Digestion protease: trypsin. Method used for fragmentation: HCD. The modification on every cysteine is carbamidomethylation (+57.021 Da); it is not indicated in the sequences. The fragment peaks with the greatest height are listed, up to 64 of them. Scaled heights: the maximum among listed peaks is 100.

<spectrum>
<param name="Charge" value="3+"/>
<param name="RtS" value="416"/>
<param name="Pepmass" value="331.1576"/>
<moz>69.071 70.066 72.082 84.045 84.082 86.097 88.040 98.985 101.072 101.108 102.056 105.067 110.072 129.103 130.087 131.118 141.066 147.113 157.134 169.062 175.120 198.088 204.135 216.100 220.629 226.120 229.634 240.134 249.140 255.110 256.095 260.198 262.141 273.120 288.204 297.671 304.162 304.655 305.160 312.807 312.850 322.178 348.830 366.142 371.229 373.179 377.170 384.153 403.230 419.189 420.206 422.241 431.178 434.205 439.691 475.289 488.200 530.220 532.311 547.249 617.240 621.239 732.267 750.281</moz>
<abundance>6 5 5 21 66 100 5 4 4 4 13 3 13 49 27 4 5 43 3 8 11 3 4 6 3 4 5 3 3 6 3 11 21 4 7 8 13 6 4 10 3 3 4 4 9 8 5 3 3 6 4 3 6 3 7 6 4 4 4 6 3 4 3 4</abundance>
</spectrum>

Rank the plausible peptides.
IKEDEDDK
Confidence: very strong, 99%

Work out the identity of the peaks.
y1 147.11, y2 262.14, y3 377.17, y5 621.24, y6 750.28, y7++ 439.69, b3 371.23, y1-H2O 129.10, y1-NH3 130.09, y4-H2O 488.20, y6-H2O 732.27, y7-NH3++ 431.18, imm. E-H2O 84.05, imm. K-NH3 84.08, imm. L/I 86.10, imm. D 88.04, imm. K 101.11, imm. E 102.06

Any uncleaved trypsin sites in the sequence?
After K2; 1 in total.